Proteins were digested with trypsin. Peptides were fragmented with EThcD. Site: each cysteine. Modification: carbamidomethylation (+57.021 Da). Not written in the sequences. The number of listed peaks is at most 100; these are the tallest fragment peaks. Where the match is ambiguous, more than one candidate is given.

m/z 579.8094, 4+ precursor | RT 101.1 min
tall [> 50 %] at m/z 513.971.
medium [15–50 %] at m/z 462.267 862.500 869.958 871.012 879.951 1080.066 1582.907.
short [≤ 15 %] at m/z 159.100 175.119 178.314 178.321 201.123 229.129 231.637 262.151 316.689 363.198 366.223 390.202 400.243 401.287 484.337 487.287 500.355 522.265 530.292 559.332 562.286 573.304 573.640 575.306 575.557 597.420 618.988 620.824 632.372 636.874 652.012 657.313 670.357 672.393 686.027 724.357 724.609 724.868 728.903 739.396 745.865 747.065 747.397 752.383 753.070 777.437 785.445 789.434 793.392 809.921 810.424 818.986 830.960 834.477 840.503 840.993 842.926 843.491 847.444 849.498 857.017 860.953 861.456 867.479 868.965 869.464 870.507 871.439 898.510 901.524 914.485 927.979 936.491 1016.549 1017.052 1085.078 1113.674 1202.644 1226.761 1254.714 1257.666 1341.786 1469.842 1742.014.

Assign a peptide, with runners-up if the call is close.
MHNISGVPVLHDGDLVGIVTSR [firm, 99%]

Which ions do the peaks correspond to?
z_1 at 159.10; y_1 at 175.12; y_4(2+) at 231.64; y_2 at 262.15; y_6(2+) at 316.69; y_3 at 363.20; y_7(2+) at 366.22; y_4 at 462.27; z_5 at 559.33; b_16(3+) at 562.29; precursor-18(4+) at 575.31; precursor-17(4+) at 575.56; b_18(3+) at 618.99; y_6 at 632.37; b_19(3+) at 652.01; c_6 at 657.31; y_15(2+) at 789.43; b_15(2+) at 793.39; z_16(2+) at 830.96; b_16(2+) at 842.93; y_17(2+) at 867.48; b_17(2+) at 871.44; c_17(2+) at 879.95; b_18(2+) at 927.98; c_18(2+) at 936.49; z_20(2+) at 1016.55; z_20(2+)+i at 1017.05; c_21(2+) at 1080.07; z_21(2+) at 1085.08; c_11 at 1202.64

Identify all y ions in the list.
y1, y2, y3, y4, y6, y7, y15 and y17.